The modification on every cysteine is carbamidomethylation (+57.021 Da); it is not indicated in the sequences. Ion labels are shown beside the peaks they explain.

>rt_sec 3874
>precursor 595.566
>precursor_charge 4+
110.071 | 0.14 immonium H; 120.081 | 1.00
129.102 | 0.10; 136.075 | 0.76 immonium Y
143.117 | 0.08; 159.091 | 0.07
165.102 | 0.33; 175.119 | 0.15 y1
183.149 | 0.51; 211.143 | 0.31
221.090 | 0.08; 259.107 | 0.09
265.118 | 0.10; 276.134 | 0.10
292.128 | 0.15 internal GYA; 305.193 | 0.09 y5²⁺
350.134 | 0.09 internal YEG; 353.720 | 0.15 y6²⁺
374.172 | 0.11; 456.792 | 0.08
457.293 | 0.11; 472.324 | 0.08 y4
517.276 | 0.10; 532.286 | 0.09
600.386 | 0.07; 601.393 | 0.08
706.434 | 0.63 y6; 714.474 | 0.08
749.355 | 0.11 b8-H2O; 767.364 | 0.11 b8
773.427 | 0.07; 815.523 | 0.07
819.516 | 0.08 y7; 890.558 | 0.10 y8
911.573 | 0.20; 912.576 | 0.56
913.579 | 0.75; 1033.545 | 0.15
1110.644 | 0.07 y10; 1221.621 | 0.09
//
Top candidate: GDGVTHTVPIYEGYALPHAILR (fairly confident)
Modified residues: none | Calculated monoisotopic mass: 2378.2383 Da | Share of listed intensity explained: 33% | Cleavages seen: 8 of 21 | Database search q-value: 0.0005 | Observed mass: 2378.235 Da | Specificity: one end was not made by the enzyme

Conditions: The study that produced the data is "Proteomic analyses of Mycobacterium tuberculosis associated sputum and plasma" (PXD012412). Species listed for the study: Mycobacterium tuberculosis and Homo sapiens. Sample details: extract: FASP tryptic digest. Proteolytic enzyme: trypsin. Instrument: Q Exactive; fragmentation: HCD.